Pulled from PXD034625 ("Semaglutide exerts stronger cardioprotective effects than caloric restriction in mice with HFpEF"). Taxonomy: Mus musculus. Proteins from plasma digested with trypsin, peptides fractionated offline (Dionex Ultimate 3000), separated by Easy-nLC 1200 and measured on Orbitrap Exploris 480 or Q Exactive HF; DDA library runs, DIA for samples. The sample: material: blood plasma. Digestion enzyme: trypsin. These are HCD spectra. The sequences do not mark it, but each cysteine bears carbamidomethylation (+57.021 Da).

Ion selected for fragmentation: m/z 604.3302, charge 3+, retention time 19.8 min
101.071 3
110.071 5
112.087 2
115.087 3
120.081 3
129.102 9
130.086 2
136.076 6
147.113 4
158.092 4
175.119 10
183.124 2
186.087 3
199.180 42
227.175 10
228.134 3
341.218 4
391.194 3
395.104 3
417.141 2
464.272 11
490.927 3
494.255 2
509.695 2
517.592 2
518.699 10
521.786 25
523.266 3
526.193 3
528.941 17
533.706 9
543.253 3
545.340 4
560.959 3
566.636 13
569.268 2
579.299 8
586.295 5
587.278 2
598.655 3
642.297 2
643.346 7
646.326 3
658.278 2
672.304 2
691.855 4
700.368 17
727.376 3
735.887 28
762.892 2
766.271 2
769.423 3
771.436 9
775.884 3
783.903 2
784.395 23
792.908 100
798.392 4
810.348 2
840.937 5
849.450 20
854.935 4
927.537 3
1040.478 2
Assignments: [(112.09, "imm. R-17"), (158.09, "y1-17"), (175.12, "y1"), (186.09, "int(NA)"), (199.18, "a2"), (227.18, "b2"), (228.13, "int(IN)"), (341.22, "b3"), (464.27, "y8^2"), (490.93, "y13^3"), (521.79, "y9^2"), (528.94, "y14^3"), (545.34, "y5"), (566.64, "y15^3"), (579.30, "y10^2"), (598.66, "prec-17^3"), (643.35, "y11^2"), (691.86, "y12-17^2"), (700.37, "y12^2"), (727.38, "y13-17^2"), (735.89, "y13^2"), (769.42, "b7"), (771.44, "y7"), (783.90, "y14-18^2"), (784.40, "y14-17^2"), (792.91, "y14^2"), (840.94, "y15-17^2"), (849.45, "y15^2"), (927.54, "y8")]
Proposed sequence: IINANKDDRPEGLSLR
Match probability: 0.99
Also possible: none close
Mods: none | Explained intensity: 77% | Backbone bonds with an ion: 11 of 15 | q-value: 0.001 | Protein's organism: Mus musculus